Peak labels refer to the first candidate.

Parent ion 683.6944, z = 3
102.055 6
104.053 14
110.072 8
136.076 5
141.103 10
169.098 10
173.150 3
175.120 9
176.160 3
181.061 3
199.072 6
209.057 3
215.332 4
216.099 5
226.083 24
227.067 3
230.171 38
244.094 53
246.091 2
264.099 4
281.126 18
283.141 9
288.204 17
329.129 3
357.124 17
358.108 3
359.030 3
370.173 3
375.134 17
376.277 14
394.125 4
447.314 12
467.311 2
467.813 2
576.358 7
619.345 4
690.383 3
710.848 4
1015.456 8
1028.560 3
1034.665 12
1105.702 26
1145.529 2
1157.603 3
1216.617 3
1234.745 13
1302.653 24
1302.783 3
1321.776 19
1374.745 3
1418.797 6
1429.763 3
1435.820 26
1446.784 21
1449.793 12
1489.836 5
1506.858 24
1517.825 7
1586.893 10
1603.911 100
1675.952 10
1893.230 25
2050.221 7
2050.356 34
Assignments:
- y1 +K[TMT6plex], 376.28
- y2 +A, 447.31
- y3 +E, 576.36
- y4(2+) +K[TMT6plex], 467.31
- y5 +T, 1034.67
- y6 +A, 1105.70
- y7 +E, 1234.75
- y8 +S, 1321.78
- y9 +N, 1435.82
- y10 +A, 1506.86
- y11 +P, 1603.91
- b2 +EN, 244.09
- b3 +M, 375.13
- y9-NH3, 1418.80
- y10-NH3, 1489.84
- y11-NH3, 1586.89
- b2-H2O, 226.08
- b2-NH3, 227.07
- b3-H2O, 357.12
- b3-NH3, 358.11
- a1, 102.06
- a2, 216.10
- internal AP-CO, 141.10
- internal AP, 169.10
- internal NM, 246.09
- internal PAN, 283.14
- internal PANS, 370.17
- imm. M, 104.05
- intact tag, 230.17
- y4(2+) iso1, 467.81
Top hit: ENMAPANSEATK[TMT6plex]EAK[TMT6plex]
Reliability: 99%
Close rivals: n/a
Mods: a TMT 6/10/11-plex tag on K12 and a TMT 6/10/11-plex tag on K15
Chemical formula: C80[13C]8H147N21[15N]2O30S
Monoisotopic mass: 2048.0614 Da
Error: -0.0 ppm
Matched intensity: 64%
Bonds covered: 13 of 14
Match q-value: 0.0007
Species: Homo sapiens
Measured neutral mass: 2048.061 Da

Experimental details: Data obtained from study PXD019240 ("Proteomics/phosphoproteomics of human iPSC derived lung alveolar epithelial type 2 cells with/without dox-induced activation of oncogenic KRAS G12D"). Sample species: Homo sapiens. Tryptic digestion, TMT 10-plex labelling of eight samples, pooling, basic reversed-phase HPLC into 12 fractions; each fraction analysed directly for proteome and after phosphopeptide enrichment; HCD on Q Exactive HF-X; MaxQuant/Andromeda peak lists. Experimental condition: strain: iPSC line with NKX2-1 GFP and SFTPC tdTomato reporters; material: iPSC-derived alveolar epithelial type 2 cells; genotype: doxycycline-inducible KRAS G12D in AAVS1; extract: whole proteome; tmt mix: doxycycline vs vehicle. enzyme=trypsin. Tandem mass spectra were obtained on Q Exactive HF-X. Processing: isotope clusters collapsed and converted to charge 1; other peaks left as measured.